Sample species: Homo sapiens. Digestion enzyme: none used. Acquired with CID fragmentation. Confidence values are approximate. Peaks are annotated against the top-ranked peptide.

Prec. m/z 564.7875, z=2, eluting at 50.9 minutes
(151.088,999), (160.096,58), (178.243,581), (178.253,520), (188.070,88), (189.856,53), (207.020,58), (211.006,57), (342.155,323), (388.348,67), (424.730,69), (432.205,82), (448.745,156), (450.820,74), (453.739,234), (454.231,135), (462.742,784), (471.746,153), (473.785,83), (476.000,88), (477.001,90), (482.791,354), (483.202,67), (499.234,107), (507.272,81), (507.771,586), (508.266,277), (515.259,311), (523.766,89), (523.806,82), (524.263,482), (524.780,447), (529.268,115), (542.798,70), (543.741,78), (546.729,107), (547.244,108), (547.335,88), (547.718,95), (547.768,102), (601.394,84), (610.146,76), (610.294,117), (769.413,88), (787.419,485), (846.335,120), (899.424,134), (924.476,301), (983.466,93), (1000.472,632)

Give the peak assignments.
462.74 → b8^2+
1000.47 → y8
787.42 → b7
342.16 → y2
924.48 → b8
453.74 → b8-18^2+
454.23 → b8-17^2+
899.42 → y7
769.41 → b7-18
432.21 → b4

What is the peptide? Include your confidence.
- KTSDELLHW - 99%

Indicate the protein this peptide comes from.
Probable ATP-dependent RNA helicase DDX60-like (DDX60L, Q5H9U9), residues 479 to 487.